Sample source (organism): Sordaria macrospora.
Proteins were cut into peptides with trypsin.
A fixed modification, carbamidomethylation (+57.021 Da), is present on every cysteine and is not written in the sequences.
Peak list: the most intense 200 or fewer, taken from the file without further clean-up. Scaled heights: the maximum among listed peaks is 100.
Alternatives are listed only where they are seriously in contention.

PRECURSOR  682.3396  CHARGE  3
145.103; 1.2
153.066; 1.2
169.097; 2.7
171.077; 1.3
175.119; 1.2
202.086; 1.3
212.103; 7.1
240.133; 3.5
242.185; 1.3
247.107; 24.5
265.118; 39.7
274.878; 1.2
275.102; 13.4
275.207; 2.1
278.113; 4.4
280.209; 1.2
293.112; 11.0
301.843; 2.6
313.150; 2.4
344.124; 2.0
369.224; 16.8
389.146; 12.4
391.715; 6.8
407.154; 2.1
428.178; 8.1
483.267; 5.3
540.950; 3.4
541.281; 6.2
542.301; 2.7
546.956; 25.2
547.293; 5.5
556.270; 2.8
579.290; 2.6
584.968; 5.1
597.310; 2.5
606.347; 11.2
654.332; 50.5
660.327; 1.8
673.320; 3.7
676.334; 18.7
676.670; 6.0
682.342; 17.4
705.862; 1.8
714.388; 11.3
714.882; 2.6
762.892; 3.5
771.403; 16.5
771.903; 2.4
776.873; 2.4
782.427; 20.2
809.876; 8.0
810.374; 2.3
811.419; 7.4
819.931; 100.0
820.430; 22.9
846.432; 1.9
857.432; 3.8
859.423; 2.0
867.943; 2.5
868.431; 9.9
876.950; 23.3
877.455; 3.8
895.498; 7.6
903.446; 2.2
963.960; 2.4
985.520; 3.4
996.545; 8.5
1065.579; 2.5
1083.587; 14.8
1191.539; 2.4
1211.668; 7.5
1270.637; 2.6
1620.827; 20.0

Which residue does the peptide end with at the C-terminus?
It is arginine (R).

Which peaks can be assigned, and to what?
y1 +R 175.119, y3 +PP 369.224, y4 +N 483.267, y5 +N 597.310, y6 +G 654.332, y7 +K 782.427, y7 2+ 391.715, y8 +L 895.498, y9 +T 996.545, y10 +S 1083.587, y10 2+ 542.301, y11 2+ +K 606.347, y13 2+ +TD 714.388, y14 2+ +N 771.403, y15 2+ +P 819.931, y15 3+ 546.956, y16 2+ +N 876.950, y16 3+ 584.968, b2 +EY 293.112, b3 +N 407.154, y10-H2O 1065.579, y13-NH3 2+ 705.862, y14-NH3 2+ 762.892, y15-H2O 1620.827, y15-NH3 2+ 811.419, y16-H2O 2+ 867.943, y16-NH3 2+ 868.431, b2-H2O 275.102, b3-H2O 389.146, a2 265.118, p-H2O 3+ 676.334, p 3+ 682.342, NP internal 212.103, LK internal 242.185, YN internal 278.113, PNT internal 313.150, PNTD internal 428.178, PNTDK internal 556.270, y15 3+ M+1 547.293, p-H2O 3+ M+1 676.670, y14 2+ M+1 771.903, y15 2+ M+1 820.430, y16 2+ M+1 877.455

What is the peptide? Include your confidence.
EYNPNTDKSTLKGNNPPR (confidence 99%)